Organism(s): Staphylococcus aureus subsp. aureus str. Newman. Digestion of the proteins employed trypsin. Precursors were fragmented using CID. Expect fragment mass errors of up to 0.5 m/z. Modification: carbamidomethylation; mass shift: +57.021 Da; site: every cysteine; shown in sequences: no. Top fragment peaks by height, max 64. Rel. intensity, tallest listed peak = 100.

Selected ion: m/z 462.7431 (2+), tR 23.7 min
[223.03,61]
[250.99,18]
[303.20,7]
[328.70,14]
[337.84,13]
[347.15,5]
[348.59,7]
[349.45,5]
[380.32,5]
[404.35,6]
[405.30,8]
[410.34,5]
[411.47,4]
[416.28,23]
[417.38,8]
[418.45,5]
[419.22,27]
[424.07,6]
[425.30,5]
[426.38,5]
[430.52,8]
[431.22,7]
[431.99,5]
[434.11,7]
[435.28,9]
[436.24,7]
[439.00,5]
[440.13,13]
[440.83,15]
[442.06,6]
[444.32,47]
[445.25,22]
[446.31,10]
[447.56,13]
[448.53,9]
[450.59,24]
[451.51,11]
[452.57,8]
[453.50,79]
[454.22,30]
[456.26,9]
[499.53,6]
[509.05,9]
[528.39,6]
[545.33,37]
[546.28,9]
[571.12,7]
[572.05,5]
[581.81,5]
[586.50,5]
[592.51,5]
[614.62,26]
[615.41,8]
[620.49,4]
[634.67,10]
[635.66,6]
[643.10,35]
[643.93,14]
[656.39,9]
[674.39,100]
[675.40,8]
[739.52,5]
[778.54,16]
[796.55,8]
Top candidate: SYEEIRK [secure]
PTMs: none
Chemical formula: C40H65N11O14
Precursor mass error: +0.4 ppm
Explained intensity: 45%
Cleavages seen: 5 of 6
Protein: ATP-dependent zinc metalloprotease FtsH (ftsH, A0A0H3KEJ6)
Position in protein: 635-641
Protein's organism: Staphylococcus aureus
Measured neutral mass: 923.472 Da
Fragment assignments:
a2	223.03
b2	250.99
y2	303.20
y5²⁺	337.84
y3	416.28
y3+i	417.38
y6²⁺	419.22
parent-H2O²⁺	453.50
b4	509.05
y4-NH3	528.39
y4	545.33
y4+i	546.28
y5-H2O	656.39
y5	674.39
y5+i	675.40